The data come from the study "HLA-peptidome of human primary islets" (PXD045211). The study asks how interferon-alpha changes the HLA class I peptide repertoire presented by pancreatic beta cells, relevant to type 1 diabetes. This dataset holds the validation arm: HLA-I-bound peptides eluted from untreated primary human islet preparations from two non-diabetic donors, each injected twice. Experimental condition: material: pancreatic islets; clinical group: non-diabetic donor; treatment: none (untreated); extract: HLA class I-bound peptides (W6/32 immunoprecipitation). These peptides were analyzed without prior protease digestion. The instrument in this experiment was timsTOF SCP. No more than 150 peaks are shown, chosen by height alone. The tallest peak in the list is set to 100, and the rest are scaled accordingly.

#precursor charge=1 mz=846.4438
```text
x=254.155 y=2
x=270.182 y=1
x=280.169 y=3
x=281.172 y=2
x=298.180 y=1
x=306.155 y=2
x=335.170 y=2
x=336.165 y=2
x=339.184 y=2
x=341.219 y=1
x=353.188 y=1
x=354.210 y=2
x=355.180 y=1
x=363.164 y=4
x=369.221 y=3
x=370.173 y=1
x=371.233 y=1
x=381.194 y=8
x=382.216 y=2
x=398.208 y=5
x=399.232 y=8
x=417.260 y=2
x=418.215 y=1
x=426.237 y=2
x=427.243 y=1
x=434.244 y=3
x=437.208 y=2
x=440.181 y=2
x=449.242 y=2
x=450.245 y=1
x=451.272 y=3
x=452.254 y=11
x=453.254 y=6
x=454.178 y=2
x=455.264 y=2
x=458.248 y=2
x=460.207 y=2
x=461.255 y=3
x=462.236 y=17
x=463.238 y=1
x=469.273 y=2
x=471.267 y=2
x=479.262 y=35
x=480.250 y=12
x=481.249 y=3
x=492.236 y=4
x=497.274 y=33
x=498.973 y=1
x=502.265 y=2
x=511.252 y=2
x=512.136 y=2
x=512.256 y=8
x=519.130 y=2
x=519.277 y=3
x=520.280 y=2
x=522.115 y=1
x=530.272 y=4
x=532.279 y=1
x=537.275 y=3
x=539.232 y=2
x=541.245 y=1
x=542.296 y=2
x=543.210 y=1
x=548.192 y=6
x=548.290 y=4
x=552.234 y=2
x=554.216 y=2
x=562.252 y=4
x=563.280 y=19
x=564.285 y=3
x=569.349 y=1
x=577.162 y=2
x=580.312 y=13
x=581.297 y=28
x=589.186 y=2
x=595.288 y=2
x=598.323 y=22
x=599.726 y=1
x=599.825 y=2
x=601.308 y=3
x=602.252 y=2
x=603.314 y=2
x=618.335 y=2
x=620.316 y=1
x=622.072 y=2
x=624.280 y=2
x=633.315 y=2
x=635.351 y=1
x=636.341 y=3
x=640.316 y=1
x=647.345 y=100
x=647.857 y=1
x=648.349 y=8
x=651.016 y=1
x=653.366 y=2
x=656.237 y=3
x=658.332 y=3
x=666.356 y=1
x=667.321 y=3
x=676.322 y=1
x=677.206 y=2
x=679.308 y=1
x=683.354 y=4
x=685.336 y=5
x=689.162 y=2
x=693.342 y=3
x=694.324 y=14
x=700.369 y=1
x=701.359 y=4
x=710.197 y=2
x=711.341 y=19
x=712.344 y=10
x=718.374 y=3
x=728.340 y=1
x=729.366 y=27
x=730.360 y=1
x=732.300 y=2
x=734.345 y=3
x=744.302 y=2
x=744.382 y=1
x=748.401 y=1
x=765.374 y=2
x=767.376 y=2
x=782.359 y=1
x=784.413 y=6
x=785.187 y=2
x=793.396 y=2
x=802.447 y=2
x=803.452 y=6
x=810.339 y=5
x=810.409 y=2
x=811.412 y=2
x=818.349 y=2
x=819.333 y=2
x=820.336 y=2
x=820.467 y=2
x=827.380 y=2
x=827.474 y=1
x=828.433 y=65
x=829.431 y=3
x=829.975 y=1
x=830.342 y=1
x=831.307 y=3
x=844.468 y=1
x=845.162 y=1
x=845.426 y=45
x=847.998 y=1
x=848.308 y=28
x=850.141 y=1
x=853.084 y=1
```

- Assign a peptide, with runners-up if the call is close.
  QAPTVTMV
Probability: 99%
Alternatives: none in contention

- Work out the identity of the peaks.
  - y4, 449.242
- y6, 647.345
- y7, 718.374
- b4, 398.208
- b5, 497.274
- b6, 598.323
- b7, 729.366
- y5-H2O, 532.279
- y7-H2O, 700.369
- b5-H2O, 479.262
- b5-NH3, 480.250
- b6-H2O, 580.312
- b6-NH3, 581.297
- b7-H2O, 711.341
- a5, 469.273
- a7, 701.359
- prec-H2O, 828.433
- int. PTV-H2O, 280.169
- int. PTV, 298.180
- int. APTV, 369.221
- int. PTVT, 399.232
- int. PTVTM, 530.272
- b5-NH3 13C, 481.249
- y6 13C, 648.349
- b7-H2O 13C, 712.344
- b7 13C, 730.360
- prec-H2O 13C, 829.431